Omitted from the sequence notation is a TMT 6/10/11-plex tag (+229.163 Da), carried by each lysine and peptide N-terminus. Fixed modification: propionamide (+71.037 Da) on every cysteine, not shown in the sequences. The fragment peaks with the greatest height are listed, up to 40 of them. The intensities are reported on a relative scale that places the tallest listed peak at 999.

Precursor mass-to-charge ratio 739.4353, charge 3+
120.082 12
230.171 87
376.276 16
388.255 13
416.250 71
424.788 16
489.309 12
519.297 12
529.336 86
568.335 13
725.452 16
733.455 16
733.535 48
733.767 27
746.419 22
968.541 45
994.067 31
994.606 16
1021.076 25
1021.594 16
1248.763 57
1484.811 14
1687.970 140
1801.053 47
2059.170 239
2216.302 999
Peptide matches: {"WLPVQDLGTEDKK": 0.99}
Modified residues: only the fixed ones | Elemental formula: C93[13C]12H169N20[15N]3O28 | Calculated monoisotopic mass: 2215.2821 Da | Error: +0.9 ppm | Share of listed intensity explained: 82% | Backbone bonds with an ion: 9 of 12 | Taxon: Mus musculus | Observed mass: 2215.284 Da | Order taken from the database: P3-V4, Q5-D6, G8-T9
Identified fragments: 230.17: tag ion, 376.28: y1, 388.26: a1, 416.25: b1, 424.79: y3^2, 489.31: y4^2, 529.34: b2, 568.34: y6^2, 725.45: b4, 733.54: y2, 733.77: p-NH3^3, 746.42: y9^2, 968.54: b6, 1248.76: y7, 1687.97: y11, 1801.05: y12, 2216.30: p

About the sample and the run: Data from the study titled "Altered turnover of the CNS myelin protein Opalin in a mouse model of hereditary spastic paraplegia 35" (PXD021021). The sample was sourced from Mus musculus. Experimental condition: material: brain myelin; mixed conditions: wild type and FA2H knockout at 6, 13 and 17 months. The sample was digested using trypsin. The spectra were recorded on LTQ Orbitrap Velos. Note that fragments of known charge are reported as if singly charged.